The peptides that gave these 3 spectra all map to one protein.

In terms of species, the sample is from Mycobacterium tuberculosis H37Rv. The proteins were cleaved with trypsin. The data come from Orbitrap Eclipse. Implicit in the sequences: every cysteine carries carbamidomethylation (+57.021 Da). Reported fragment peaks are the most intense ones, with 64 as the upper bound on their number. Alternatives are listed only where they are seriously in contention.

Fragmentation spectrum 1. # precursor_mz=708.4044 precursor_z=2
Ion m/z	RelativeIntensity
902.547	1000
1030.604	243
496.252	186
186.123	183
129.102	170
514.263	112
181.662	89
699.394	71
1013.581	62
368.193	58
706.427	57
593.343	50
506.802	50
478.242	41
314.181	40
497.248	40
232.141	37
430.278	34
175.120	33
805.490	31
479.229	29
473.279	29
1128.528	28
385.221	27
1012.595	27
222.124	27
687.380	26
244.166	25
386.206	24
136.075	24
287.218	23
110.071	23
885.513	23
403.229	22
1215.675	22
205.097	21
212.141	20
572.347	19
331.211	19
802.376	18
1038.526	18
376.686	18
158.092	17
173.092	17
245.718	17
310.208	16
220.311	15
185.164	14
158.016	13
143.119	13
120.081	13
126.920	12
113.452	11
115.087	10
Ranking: {"EAGKQPVLYVVGR": "99%"}
Marked peaks: imm(Y) at 136.075 | y1-NH3 at 158.092 | a2 at 173.092 | y1 at 175.120 | internal-GK at 186.123 | y2 at 232.141 | y3-NH3 at 314.181 | y3 at 331.211 | b4-H2O at 368.193 | internal-AGKQ at 385.221 | b4 at 386.206 | b8-H2O^2+ at 403.229 | y4 at 430.278 | internal-PVLY at 473.279 | b5-H2O at 496.252 | b5 at 514.263 | internal-PVLYV at 572.347 | y5 at 593.343 | prec-H2O^2+ at 699.394 | y6 at 706.427 | y7 at 805.490 | y8-NH3 at 885.513 | y8 at 902.547 | y9-NH3 at 1013.581 | y9 at 1030.604

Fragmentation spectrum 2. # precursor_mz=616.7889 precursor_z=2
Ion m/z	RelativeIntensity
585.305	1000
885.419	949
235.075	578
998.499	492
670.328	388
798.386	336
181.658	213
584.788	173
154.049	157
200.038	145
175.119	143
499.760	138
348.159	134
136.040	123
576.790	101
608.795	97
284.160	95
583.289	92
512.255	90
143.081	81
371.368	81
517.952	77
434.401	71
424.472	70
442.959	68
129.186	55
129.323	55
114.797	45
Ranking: {"SM[Oxidation]LSQSAEAHR": "99%"}
Marked peaks: y1 at 175.119 | b2 at 235.075 | b3-CH4SO at 284.160 | b3 at 348.159 | y9^2+ at 499.760 | y4 at 512.255 | y5 at 583.289 | prec-CH4SO^2+ at 584.788 | y6 at 670.328 | y7 at 798.386 | y8 at 885.419 | y9 at 998.499

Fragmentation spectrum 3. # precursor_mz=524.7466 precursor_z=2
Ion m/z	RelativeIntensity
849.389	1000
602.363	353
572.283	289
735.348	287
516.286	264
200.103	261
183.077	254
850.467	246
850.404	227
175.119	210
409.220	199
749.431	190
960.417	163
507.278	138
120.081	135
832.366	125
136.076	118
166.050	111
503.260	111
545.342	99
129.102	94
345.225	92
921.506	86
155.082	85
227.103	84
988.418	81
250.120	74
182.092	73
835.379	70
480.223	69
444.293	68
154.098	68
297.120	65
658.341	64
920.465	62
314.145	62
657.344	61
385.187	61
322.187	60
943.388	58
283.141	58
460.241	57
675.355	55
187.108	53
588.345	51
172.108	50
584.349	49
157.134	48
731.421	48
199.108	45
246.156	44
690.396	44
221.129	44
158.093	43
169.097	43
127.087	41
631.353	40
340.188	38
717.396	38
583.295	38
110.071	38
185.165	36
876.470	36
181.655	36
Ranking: {"AQNYYSFR": "99%"}
Marked peaks: imm(F) at 120.081 | imm(Y) at 136.076 | y1-NH3 at 158.093 | a2 at 172.108 | y1 at 175.119 | b2-H2O at 182.092 | b2-NH3 at 183.077 | b2 at 200.103 | b3-NH3 at 297.120 | b3 at 314.145 | y2 at 322.187 | y3 at 409.220 | y7-H2O^2+ at 480.223 | y4 at 572.283 | y5 at 735.348 | y6-NH3 at 832.366 | y6 at 849.389 | y7-NH3 at 960.417
Another precursor seems to contribute: QATFGTVVAR, 2+, precursor 525.29. Ions: y2 at 246.156 | y3 at 345.225 | y4 at 444.293 | y5 at 545.342 | y6 at 602.363 | y7 at 749.431

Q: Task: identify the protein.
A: ATP synthase gamma chain (atpG, P9WPU9).

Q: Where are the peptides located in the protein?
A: EAGKQPVLYVVGR (109-121), AQNYYSFR (123-130), SMLSQSAEAHR (191-201).

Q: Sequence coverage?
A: The sequence coverage is 32 of 305 residues, equal to 10%.